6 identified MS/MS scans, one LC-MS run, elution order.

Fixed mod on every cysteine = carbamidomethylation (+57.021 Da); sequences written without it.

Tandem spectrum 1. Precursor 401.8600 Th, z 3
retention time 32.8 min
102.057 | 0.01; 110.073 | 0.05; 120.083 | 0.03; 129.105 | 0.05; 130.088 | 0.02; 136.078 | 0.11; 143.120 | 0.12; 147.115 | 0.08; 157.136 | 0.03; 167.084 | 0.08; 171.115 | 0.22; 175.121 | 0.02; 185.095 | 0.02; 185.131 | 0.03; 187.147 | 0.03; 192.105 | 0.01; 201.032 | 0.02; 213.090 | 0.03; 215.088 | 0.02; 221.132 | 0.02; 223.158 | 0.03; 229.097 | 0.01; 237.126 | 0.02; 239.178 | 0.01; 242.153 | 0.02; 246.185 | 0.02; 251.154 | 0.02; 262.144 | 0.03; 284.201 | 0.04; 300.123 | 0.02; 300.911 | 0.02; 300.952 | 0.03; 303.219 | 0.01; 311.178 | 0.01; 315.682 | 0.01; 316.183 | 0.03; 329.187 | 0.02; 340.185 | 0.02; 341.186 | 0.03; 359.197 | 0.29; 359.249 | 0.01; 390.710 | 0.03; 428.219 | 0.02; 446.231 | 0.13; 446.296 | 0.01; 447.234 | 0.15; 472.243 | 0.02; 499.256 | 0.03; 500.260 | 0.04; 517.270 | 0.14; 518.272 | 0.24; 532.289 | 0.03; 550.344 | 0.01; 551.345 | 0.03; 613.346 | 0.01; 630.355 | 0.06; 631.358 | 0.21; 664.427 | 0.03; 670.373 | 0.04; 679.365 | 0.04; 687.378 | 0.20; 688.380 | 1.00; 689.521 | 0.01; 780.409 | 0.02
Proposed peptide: EMYTFNDRK - 0.90
Modifications: none
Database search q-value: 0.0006
Fragment assignments: a1 (102.057), Imm-F (120.083), y1-H2O (129.105), y1-NH3 (130.088), Imm-Y (136.078), y1 (147.115), y2 (303.219), y5++ (340.185), y6++ (390.710), y7++ (472.243), y4 (532.289), y5 (679.365), y6 (780.409)
Probably co-isolated: IGLASPDK (2+), giving b2 (171.115), y2 (262.144), b3 (284.201), y3 (359.197), y4 (446.231), y5 (517.270), y6 (630.355), y7 (687.378)

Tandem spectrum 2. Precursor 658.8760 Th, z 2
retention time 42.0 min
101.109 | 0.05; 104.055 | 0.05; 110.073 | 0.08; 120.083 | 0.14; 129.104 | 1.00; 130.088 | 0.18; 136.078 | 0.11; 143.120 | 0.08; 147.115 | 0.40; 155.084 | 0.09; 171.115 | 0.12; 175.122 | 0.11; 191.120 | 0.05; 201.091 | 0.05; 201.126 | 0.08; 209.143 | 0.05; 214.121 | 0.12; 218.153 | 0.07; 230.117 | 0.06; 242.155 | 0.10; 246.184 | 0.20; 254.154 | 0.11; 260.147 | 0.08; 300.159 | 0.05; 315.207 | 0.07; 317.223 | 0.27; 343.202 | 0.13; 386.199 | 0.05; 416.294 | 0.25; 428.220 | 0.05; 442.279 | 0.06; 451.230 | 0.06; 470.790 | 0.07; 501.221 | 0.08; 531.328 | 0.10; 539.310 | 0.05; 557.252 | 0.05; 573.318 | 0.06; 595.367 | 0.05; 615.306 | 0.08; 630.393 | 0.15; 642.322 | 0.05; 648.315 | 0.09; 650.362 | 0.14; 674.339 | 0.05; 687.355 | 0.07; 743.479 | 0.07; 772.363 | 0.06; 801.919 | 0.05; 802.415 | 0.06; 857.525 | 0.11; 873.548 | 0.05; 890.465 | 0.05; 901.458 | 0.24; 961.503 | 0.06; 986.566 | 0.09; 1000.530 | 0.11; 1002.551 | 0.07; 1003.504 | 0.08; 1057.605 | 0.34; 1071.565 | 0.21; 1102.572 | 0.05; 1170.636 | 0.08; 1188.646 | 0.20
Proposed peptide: KMAENIVDVAVK - 0.99
Modifications: none
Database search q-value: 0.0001
Fragment assignments: a1 (101.109), Imm-M (104.055), y1-H2O (129.104), y1-NH3 (130.088), internal VA-CO (143.120), y1 (147.115), internal VA (171.115), internal AE (201.091), y2 (246.184), b2 (260.147), y3 (317.223), y4 (416.294), internal AENI (428.220), b8++ (451.230), y5 (531.328), b5-NH3 (557.252), y6 (630.393), parent-NH3++ (650.362), b6 (687.355), y7 (743.479), y8 (857.525), b8 (901.458), y9 (986.566), b9 (1000.530), y10 (1057.605), b10 (1071.565), b11 (1170.636), y11 (1188.646)

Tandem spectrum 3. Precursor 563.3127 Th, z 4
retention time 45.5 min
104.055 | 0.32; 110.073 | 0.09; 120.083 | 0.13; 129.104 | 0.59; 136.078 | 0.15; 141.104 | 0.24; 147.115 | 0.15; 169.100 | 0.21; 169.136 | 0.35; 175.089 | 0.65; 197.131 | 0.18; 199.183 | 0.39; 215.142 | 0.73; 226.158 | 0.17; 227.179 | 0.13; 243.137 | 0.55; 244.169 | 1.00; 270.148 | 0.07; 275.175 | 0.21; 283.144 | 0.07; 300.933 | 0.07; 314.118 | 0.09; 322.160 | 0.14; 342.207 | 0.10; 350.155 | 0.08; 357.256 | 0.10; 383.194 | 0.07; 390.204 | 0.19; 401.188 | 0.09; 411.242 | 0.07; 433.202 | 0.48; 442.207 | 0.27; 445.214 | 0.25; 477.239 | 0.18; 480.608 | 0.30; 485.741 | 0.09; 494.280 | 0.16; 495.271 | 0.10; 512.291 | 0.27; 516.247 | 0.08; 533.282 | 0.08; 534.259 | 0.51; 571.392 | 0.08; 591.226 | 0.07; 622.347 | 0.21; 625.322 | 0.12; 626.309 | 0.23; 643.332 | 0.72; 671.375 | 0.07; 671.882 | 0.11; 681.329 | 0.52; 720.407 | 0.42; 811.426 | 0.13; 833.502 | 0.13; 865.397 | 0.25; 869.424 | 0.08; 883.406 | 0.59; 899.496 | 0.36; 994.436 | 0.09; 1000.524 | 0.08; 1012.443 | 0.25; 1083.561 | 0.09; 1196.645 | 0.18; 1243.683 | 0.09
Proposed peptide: KNPATMPAPVGEYSHVTIIPK - 0.99
Modifications: none
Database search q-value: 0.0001
Fragment assignments: Imm-M (104.055), Imm-H (110.073), y1-H2O (129.104), Imm-Y (136.078), y1 (147.115), y2-H2O (226.158), y2 (244.169), internal PAT (270.148), internal NPA (283.144), y3 (357.256), internal PATM (401.188), b4 (411.242), y13+++ (480.608), b5-H2O (494.280), b10-H2O++ (495.271), b5 (512.291), y5 (571.392), y11++ (622.347), b6-H2O (625.322), b6-NH3 (626.309), b6 (643.332), y12++ (671.882), y13++ (720.407), b8 (811.426), y11 (1243.683)

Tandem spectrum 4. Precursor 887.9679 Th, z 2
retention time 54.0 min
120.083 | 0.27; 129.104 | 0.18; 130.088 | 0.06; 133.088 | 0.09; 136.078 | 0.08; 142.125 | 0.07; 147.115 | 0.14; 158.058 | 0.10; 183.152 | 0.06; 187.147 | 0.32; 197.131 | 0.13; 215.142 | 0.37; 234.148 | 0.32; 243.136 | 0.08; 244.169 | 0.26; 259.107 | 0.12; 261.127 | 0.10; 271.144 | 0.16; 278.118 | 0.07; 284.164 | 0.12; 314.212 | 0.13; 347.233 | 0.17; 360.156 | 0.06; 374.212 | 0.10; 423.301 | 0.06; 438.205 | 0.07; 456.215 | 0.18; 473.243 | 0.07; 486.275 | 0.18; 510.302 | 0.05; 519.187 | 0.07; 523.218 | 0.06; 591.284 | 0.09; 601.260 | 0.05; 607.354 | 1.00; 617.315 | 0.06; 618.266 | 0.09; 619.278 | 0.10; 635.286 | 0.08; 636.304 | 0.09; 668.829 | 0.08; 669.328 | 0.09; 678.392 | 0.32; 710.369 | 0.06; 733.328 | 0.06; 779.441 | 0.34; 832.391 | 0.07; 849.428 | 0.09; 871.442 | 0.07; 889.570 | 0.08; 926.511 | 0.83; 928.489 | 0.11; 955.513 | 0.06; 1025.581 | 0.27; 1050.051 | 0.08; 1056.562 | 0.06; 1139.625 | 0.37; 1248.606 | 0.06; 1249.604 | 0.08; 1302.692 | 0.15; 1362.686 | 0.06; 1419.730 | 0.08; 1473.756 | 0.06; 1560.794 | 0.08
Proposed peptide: LTSGNYNVFTAPYLSK - 0.99
Modifications: none
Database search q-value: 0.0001
Fragment assignments: Imm-F (120.083), y1-H2O (129.104), y1-NH3 (130.088), Imm-Y (136.078), y1 (147.115), a2 (187.147), b2-H2O (197.131), b2 (215.142), y2 (234.148), internal SGN (259.107), internal PY (261.127), internal NY (278.118), b3-H2O (284.164), y3 (347.233), internal TSGN (360.156), internal PYL (374.212), b5-NH3 (456.215), b5 (473.243), y4 (510.302), y5 (607.354), b6-NH3 (619.278), b6 (636.304), y6 (678.392), b7-NH3 (733.328), y7 (779.441), b8-NH3 (832.391), b8 (849.428), y8 (926.511), y9 (1025.581), y10 (1139.625), b12-NH3 (1248.606), b12-NH3 M+1 (1249.604), y11 (1302.692), y13 (1473.756), y14 (1560.794)

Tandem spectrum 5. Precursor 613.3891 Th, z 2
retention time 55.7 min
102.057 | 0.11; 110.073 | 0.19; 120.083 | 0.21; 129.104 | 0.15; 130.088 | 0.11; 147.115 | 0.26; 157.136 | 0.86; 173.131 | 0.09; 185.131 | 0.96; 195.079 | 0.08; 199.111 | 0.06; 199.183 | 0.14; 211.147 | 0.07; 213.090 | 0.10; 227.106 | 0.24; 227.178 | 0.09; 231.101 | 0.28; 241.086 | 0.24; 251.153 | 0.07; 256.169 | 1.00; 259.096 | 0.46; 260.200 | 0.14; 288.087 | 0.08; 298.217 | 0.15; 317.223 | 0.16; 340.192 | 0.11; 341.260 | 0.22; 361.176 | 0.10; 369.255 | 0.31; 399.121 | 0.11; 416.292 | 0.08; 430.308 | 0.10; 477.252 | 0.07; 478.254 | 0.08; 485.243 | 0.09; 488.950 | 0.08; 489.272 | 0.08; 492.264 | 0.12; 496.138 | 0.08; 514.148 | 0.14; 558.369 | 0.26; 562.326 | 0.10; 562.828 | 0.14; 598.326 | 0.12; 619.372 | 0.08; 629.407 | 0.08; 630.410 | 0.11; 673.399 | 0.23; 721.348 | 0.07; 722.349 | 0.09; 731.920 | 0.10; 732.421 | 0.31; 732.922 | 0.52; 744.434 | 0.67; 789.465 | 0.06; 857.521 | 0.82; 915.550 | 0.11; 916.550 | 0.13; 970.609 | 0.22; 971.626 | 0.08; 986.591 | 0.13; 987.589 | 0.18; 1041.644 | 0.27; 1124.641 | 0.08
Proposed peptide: ALAILADQGLIK - 0.99
Modifications: none
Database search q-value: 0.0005
Fragment assignments: y1-H2O (129.104), y1-NH3 (130.088), y1 (147.115), a2 (157.136), b2 (185.131), internal IL-CO (199.183), internal IL (227.178), b3 (256.169), y2 (260.200), internal LAI (298.217), a4 (341.260), b4 (369.255), y4 (430.308), y5 (558.369), y6 (673.399), y7 (744.434), y8 (857.521), y9 (970.609), y10 (1041.644)

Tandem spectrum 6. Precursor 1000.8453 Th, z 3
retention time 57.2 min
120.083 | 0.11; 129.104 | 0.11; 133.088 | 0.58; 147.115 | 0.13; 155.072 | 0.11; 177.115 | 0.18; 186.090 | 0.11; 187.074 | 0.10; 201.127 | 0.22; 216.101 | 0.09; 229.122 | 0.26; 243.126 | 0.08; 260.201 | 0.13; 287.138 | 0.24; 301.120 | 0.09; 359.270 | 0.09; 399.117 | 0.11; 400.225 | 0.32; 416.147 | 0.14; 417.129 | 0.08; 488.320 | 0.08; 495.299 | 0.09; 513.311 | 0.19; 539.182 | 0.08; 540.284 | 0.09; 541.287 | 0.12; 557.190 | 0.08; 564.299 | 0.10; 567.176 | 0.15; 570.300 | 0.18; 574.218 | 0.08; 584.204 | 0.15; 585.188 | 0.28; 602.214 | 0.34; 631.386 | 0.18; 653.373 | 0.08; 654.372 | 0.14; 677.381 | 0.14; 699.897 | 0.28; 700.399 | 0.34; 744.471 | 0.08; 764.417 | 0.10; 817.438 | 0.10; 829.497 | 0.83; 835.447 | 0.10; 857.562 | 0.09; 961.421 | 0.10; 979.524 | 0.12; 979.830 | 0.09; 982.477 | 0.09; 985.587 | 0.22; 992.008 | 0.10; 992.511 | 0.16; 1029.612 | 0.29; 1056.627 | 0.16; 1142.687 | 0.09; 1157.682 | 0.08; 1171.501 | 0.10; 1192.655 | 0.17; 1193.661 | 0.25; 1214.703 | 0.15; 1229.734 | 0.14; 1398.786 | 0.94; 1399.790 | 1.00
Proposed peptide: EVVESYKM(+15.99)PEEETGFSLGDLLGADKLK - 0.90
Modifications: oxidation on M8
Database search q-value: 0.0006
Fragment assignments: Imm-F (120.083), y1-H2O (129.104), y1 (147.115), a2 (201.127), b2 (229.122), y2 (260.201), y6 (631.386), y7 (744.471), y8 (857.562), b8 (982.477), y10 (1029.612), y11 (1142.687), y12 (1229.734)

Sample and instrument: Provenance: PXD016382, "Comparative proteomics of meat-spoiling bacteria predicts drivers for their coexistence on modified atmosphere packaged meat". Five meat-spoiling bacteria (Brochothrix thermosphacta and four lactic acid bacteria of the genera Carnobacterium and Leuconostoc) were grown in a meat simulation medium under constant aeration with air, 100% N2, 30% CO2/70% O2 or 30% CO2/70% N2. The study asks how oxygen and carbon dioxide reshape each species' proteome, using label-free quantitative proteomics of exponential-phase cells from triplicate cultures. Sample details: material: bacterial cells; medium: meat simulation medium; time: exponential growth phase. The sample was digested using trypsin. Mass spectrometer: Q Exactive HF-X. Fragmentation method: HCD.